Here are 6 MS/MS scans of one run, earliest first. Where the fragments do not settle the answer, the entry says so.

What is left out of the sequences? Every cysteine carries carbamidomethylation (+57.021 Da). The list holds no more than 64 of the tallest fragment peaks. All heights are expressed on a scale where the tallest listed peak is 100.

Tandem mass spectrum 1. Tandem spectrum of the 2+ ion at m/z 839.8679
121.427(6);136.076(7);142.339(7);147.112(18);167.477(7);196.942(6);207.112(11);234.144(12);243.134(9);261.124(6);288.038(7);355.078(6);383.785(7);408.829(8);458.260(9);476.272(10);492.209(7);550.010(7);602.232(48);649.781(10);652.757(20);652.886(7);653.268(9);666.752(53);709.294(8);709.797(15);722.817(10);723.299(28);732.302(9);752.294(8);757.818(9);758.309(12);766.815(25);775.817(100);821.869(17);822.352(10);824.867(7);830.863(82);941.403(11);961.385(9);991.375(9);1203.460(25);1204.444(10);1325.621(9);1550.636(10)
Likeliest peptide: AYEQFVSQPDELSK with a calcium ion in place of two protons (+37.947 Da); the site is not settled
Posterior probability: 40%
Not ruled out: something else (60%)
Assignments:
121.427(6) = unassigned;136.076(7) = imm Y;142.339(7) = unassigned;147.112(18) = y(1);167.477(7) = unassigned;196.942(6) = unassigned;207.112(11) = a(2);234.144(12) = y(2);243.134(9) = unassigned;261.124(6) = unassigned;288.038(7) = unassigned;355.078(6) = unassigned;383.785(7) = unassigned;408.829(8) = unassigned;458.260(9) = y(4)-18;476.272(10) = y(4);492.209(7) = b(4);550.010(7) = unassigned;602.232(48) = unassigned;649.781(10) = y(11)-17(2+);652.757(20) = unassigned;652.886(7) = unassigned;653.268(9) = unassigned;666.752(53) = unassigned;709.294(8) = unassigned;709.797(15) = unassigned;722.817(10) = y(12)(2+);723.299(28) = unassigned;732.302(9) = unassigned;752.294(8) = unassigned;757.818(9) = unassigned;758.309(12) = unassigned;766.815(25) = unassigned;775.817(100) = unassigned;821.869(17) = unassigned;822.352(10) = unassigned;824.867(7) = unassigned;830.863(82) = precursor-18(2+);941.403(11) = unassigned;961.385(9) = unassigned;991.375(9) = unassigned;1203.460(25) = b(10);1204.444(10) = unassigned;1325.621(9) = unassigned;1550.636(10) = unassigned

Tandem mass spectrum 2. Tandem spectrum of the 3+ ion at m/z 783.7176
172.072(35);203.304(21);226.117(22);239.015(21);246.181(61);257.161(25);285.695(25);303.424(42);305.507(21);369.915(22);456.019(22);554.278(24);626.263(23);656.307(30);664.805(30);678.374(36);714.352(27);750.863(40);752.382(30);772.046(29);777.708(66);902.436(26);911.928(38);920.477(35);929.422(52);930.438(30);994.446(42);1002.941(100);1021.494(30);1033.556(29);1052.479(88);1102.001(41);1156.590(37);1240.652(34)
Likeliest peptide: GNIDKGQHIVLDVEDGEFVVK and a calcium ion in place of two protons (+37.947 Da), position not fixed by the fragments
Posterior probability: 40%
Not ruled out: something else (60%)
Assignments:
172.072(35) = b(2);203.304(21) = unassigned;226.117(22) = unassigned;239.015(21) = unassigned;246.181(61) = y(2);257.161(25) = a(3);285.695(25) = unassigned;303.424(42) = unassigned;305.507(21) = unassigned;369.915(22) = unassigned;456.019(22) = unassigned;554.278(24) = unassigned;626.263(23) = unassigned;656.307(30) = b(12)-17(2+);664.805(30) = b(12)(2+);678.374(36) = y(6);714.352(27) = b(13)(2+);750.863(40) = unassigned;752.382(30) = unassigned;772.046(29) = unassigned;777.708(66) = precursor-18(3+);902.436(26) = unassigned;911.928(38) = unassigned;920.477(35) = unassigned;929.422(52) = b(17)(2+);930.438(30) = unassigned;994.446(42) = b(18)-17(2+);1002.941(100) = b(18)(2+);1021.494(30) = y(9);1033.556(29) = unassigned;1052.479(88) = b(19)(2+);1102.001(41) = b(20)(2+);1156.590(37) = unassigned;1240.652(34) = unassigned

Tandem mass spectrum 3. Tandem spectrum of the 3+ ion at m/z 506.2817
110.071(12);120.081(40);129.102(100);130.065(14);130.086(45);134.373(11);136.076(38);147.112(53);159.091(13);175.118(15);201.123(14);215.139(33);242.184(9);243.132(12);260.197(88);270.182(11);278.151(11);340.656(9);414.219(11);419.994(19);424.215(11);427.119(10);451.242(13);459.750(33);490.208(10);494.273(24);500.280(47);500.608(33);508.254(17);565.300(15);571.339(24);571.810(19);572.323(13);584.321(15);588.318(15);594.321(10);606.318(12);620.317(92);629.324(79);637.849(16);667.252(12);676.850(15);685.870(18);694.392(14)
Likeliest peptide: ELVKELPVPVDIK plus a calcium ion in place of two protons (+37.947 Da), site not determined
Posterior probability: 90%
Protein's organism: Bacillus atrophaeus
Assignments:
110.071(12) = unassigned;120.081(40) = unassigned;129.102(100) = y(1)-18;130.065(14) = unassigned;130.086(45) = y(1)-17;134.373(11) = unassigned;136.076(38) = unassigned;147.112(53) = y(1);159.091(13) = unassigned;175.118(15) = unassigned;201.123(14) = unassigned;215.139(33) = a(2);242.184(9) = y(2)-18;243.132(12) = b(2);260.197(88) = y(2);270.182(11) = unassigned;278.151(11) = unassigned;340.656(9) = unassigned;414.219(11) = unassigned;419.994(19) = unassigned;424.215(11) = b(7)(2+);427.119(10) = unassigned;451.242(13) = unassigned;459.750(33) = unassigned;490.208(10) = unassigned;494.273(24) = unassigned;500.280(47) = precursor-18(3+);500.608(33) = precursor-17(3+);508.254(17) = unassigned;565.300(15) = unassigned;571.339(24) = y(5);571.810(19) = b(10)(2+);572.323(13) = unassigned;584.321(15) = unassigned;588.318(15) = y(10)(2+);594.321(10) = unassigned;606.318(12) = unassigned;620.317(92) = b(11)-18(2+);629.324(79) = b(11)(2+);637.849(16) = y(11)(2+);667.252(12) = unassigned;676.850(15) = b(12)-18(2+);685.870(18) = b(12)(2+);694.392(14) = y(12)(2+)

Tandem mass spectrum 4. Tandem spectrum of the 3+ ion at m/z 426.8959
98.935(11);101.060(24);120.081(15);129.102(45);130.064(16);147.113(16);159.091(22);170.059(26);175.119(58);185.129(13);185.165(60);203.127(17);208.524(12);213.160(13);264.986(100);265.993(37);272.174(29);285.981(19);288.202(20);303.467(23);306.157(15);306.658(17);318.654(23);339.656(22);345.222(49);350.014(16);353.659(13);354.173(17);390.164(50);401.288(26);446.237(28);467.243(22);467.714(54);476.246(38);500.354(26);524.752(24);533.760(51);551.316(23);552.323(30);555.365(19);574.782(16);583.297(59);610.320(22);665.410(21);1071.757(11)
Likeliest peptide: LVDVAQDVIIR and a calcium ion in place of two protons (+37.947 Da), position not fixed by the fragments
Posterior probability: 90%
Protein's organism: Bacillus atrophaeus
Assignments:
98.935(11) = unassigned;101.060(24) = unassigned;120.081(15) = unassigned;129.102(45) = unassigned;130.064(16) = unassigned;147.113(16) = unassigned;159.091(22) = unassigned;170.059(26) = unassigned;175.119(58) = y(1);185.129(13) = unassigned;185.165(60) = a(2);203.127(17) = unassigned;208.524(12) = unassigned;213.160(13) = b(2);264.986(100) = unassigned;265.993(37) = unassigned;272.174(29) = unassigned;285.981(19) = unassigned;288.202(20) = y(2);303.467(23) = unassigned;306.157(15) = unassigned;306.658(17) = unassigned;318.654(23) = y(5)-17(2+);339.656(22) = unassigned;345.222(49) = unassigned;350.014(16) = unassigned;353.659(13) = unassigned;354.173(17) = unassigned;390.164(50) = unassigned;401.288(26) = y(3);446.237(28) = unassigned;467.243(22) = y(8)-18(2+);467.714(54) = unassigned;476.246(38) = y(8)(2+);500.354(26) = y(4);524.752(24) = y(9)-18(2+);533.760(51) = y(9)(2+);551.316(23) = unassigned;552.323(30) = unassigned;555.365(19) = unassigned;574.782(16) = y(10)-17(2+);583.297(59) = y(10)(2+);610.320(22) = unassigned;665.410(21) = unassigned;1071.757(11) = unassigned

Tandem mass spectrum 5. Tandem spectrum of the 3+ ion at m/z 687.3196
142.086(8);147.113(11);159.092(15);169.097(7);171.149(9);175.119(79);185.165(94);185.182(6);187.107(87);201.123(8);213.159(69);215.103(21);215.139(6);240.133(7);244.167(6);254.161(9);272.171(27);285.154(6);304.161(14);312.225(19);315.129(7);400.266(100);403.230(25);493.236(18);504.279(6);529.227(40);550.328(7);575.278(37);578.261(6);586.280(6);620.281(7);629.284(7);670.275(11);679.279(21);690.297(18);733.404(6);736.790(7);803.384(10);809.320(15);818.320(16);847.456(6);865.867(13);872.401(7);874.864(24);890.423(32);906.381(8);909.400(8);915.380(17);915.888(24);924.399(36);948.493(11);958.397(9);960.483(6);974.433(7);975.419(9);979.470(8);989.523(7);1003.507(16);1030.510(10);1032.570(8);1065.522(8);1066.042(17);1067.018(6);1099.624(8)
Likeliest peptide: LVVLYDSNDISLDGDLDR + a calcium ion in place of two protons (+37.947 Da) (site open)
Posterior probability: 90%
Protein's organism: Bacillus atrophaeus
Assignments:
142.086(8) = unassigned;147.113(11) = unassigned;159.092(15) = unassigned;169.097(7) = unassigned;171.149(9) = unassigned;175.119(79) = y(1);185.165(94) = a(2);185.182(6) = unassigned;187.107(87) = unassigned;201.123(8) = internal-IS;213.159(69) = b(2);215.103(21) = unassigned;215.139(6) = unassigned;240.133(7) = unassigned;244.167(6) = unassigned;254.161(9) = unassigned;272.171(27) = unassigned;285.154(6) = unassigned;304.161(14) = unassigned;312.225(19) = b(3);315.129(7) = unassigned;400.266(100) = unassigned;403.230(25) = y(3);493.236(18) = unassigned;504.279(6) = unassigned;529.227(40) = unassigned;550.328(7) = unassigned;575.278(37) = y(5);578.261(6) = unassigned;586.280(6) = unassigned;620.281(7) = unassigned;629.284(7) = unassigned;670.275(11) = y(12)-18(2+);679.279(21) = y(12)(2+);690.297(18) = y(6);733.404(6) = unassigned;736.790(7) = y(13)(2+);803.384(10) = y(7);809.320(15) = y(14)-18(2+);818.320(16) = y(14)(2+);847.456(6) = unassigned;865.867(13) = y(15)-18(2+);872.401(7) = y(8)-18;874.864(24) = y(15)(2+);890.423(32) = y(8);906.381(8) = unassigned;909.400(8) = unassigned;915.380(17) = y(16)-18(2+);915.888(24) = y(16)-17(2+);924.399(36) = y(16)(2+);948.493(11) = unassigned;958.397(9) = unassigned;960.483(6) = unassigned;974.433(7) = unassigned;975.419(9) = unassigned;979.470(8) = unassigned;989.523(7) = unassigned;1003.507(16) = y(9);1030.510(10) = unassigned;1032.570(8) = unassigned;1065.522(8) = unassigned;1066.042(17) = unassigned;1067.018(6) = unassigned;1099.624(8) = unassigned

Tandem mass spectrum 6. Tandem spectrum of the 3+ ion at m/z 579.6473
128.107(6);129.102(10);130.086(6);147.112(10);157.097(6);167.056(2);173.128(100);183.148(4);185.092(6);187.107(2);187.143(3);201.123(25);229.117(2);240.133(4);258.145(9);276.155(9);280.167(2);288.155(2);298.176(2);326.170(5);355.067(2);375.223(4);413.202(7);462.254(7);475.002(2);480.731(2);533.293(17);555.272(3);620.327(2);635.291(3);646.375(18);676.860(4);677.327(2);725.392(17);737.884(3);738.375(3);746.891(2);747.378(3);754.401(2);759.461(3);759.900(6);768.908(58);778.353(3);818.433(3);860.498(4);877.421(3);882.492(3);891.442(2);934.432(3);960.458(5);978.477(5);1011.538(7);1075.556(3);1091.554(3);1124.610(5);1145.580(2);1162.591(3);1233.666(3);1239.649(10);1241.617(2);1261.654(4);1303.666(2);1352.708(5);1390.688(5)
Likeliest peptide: TVSPLDIETIIASVEK plus a sodium ion in place of a proton (+21.982 Da), site not determined
Posterior probability: 90%
Protein's organism: Bacillus atrophaeus
Assignments:
128.107(6) = unassigned;129.102(10) = y(1)-18;130.086(6) = y(1)-17;147.112(10) = y(1);157.097(6) = internal-SP-28;167.056(2) = unassigned;173.128(100) = a(2);183.148(4) = unassigned;185.092(6) = internal-SP;187.107(2) = internal-VS;187.143(3) = unassigned;201.123(25) = b(2);229.117(2) = internal-LD;240.133(4) = unassigned;258.145(9) = y(2)-18;276.155(9) = y(2);280.167(2) = internal-SPL-18;288.155(2) = b(3);298.176(2) = internal-SPL;326.170(5) = internal-PLD;355.067(2) = unassigned;375.223(4) = y(3);413.202(7) = internal-SPLD;462.254(7) = y(4);475.002(2) = unassigned;480.731(2) = unassigned;533.293(17) = y(5);555.272(3) = unassigned;620.327(2) = y(11)(2+);635.291(3) = unassigned;646.375(18) = y(6);676.860(4) = y(12)(2+);677.327(2) = unassigned;725.392(17) = y(13)(2+);737.884(3) = unassigned;738.375(3) = unassigned;746.891(2) = unassigned;747.378(3) = unassigned;754.401(2) = unassigned;759.461(3) = y(7);759.900(6) = y(14)-18(2+);768.908(58) = y(14)(2+);778.353(3) = unassigned;818.433(3) = y(15)(2+);860.498(4) = y(8);877.421(3) = b(8);882.492(3) = unassigned;891.442(2) = unassigned;934.432(3) = unassigned;960.458(5) = b(9)-18;978.477(5) = b(9);1011.538(7) = y(9);1075.556(3) = unassigned;1091.554(3) = b(10);1124.610(5) = y(10);1145.580(2) = unassigned;1162.591(3) = unassigned;1233.666(3) = unassigned;1239.649(10) = y(11);1241.617(2) = unassigned;1261.654(4) = unassigned;1303.666(2) = unassigned;1352.708(5) = y(12);1390.688(5) = unassigned

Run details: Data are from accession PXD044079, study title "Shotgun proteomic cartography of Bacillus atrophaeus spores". Sample species: Bacillus atrophaeus ATCC 9372. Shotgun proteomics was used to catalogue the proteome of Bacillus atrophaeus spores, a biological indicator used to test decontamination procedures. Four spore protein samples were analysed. Recorded for this sample: strain: ATCC 9372; material: spores; extract: SDS-PAGE single band, trypsin digest. For digestion, trypsin was used. MS used: Q Exactive HF.